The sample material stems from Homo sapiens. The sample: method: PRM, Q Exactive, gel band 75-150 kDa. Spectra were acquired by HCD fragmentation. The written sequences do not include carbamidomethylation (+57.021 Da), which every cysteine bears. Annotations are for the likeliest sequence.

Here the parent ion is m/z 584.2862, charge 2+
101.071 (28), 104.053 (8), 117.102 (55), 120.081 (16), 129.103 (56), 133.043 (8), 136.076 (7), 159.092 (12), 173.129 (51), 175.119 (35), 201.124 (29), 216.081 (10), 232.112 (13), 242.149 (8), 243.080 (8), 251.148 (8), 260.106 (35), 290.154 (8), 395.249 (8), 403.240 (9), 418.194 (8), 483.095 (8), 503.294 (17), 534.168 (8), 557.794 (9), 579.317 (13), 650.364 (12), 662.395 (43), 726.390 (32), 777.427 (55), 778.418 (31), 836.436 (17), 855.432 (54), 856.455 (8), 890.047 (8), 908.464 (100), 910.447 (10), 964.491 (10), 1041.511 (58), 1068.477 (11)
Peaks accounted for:
y1 +R	175.119
y5	662.395
y6 +D	777.427
y7 +M	908.464
y8 +C	1068.477
b2 +VC	260.106
a2	232.112
imm. M	104.053
imm. F	120.081
imm. C(cam)	133.043
Peptide call: VCMDFNIIR (strong)
PTMs: only the fixed ones | Molecular formula: C50H82N14O14S2 | Calculated mass: 1166.5576 Da | Bond coverage: 5 of 8